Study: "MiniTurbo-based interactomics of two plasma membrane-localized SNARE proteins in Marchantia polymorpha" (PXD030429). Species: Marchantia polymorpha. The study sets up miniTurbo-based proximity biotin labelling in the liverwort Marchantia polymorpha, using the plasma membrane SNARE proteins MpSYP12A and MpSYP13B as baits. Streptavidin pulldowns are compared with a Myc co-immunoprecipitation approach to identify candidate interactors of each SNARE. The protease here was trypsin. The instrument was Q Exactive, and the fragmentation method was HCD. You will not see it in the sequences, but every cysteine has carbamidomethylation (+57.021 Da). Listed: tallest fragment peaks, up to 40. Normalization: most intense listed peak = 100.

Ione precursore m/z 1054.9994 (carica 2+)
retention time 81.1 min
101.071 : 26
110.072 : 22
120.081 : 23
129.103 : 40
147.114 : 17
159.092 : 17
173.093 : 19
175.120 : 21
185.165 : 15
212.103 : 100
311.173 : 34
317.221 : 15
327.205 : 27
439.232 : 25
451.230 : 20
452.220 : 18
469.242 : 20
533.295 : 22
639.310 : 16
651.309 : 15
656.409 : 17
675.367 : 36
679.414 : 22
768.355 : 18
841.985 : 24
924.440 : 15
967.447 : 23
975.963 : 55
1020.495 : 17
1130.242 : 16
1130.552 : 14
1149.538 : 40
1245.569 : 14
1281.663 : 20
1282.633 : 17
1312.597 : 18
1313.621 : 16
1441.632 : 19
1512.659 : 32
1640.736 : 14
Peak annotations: 147.114 = y1 +K, 317.221 = y3 +VA, 533.295 = y5 +SE, 675.367 = y7 +AA, 1020.495 = y10 +DMV, 1149.538 = y11 +E, 1312.597 = y12 +Y, 1441.632 = y13 +E, 1512.659 = y14 +A, 1640.736 = y15 +Q, 975.963 = y18++ +PNV, 469.242 = b5, 129.103 = y1-H2O, 967.447 = y18-NH3++, 451.230 = b5-H2O, 452.220 = b5-NH3, 651.309 = b7-NH3, 311.173 = PNV internal, 439.232 = PNVQ internal, 639.310 = PNVQAE internal, 101.071 = immonium Q
Candidates, best first:
  GTPNVQAEYEDMVAASEVAK (confidence 99%)
Elemental formula: C89H141N23O34S
Precursor mass error: +5.2 ppm
Cleavages seen: 11 of 19
Stretches of unproven order: G1-T2, P3-V5, D11-V13, S16-E17, V18-A19